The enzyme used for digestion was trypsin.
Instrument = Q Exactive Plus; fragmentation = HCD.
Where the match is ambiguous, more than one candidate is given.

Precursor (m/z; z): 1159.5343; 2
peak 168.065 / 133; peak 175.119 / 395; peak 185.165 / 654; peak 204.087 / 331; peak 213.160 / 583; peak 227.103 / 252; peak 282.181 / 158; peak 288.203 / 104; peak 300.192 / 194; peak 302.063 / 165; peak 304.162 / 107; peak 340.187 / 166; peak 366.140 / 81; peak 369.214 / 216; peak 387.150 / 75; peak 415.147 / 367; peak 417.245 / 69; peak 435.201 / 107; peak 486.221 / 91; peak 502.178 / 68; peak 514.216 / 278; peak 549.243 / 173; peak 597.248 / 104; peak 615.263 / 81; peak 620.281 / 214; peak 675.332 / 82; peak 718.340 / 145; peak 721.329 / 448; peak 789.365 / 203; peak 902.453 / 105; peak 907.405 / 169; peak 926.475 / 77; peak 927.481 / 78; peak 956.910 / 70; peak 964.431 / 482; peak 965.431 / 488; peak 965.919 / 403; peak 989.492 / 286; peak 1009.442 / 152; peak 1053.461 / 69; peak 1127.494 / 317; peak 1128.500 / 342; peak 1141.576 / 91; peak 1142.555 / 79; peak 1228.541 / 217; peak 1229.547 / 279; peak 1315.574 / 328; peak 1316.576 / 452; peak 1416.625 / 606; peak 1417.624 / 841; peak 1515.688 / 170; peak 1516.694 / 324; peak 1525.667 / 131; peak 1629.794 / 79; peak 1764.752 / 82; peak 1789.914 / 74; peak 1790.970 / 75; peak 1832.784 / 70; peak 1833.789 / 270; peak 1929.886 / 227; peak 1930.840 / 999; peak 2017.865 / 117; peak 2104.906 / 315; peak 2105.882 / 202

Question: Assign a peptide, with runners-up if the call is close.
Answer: LVSSPCCIVTSTYGWTANMER (confidence 99%)

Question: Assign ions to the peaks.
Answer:
1417.624	y(12) iso1
185.165	a(2)
1416.625	y(12)
213.160	b(2)
965.431	y(8) iso1
964.431	y(8)
1316.576	y(11) iso1
721.329	y(6)
175.119	y(1)
1128.500	y(9) iso1
1315.574	y(11)
1127.494	y(9)
1229.547	y(10) iso1
1228.541	y(10)
369.214	b(4)-H2O
620.281	y(5)
300.192	b(3)
549.243	y(4)
1515.688	y(13)
907.405	y(7)
282.181	b(3)-H2O
435.201	y(3)
304.162	y(2)
902.453	b(9)
1053.461	y(19)^2+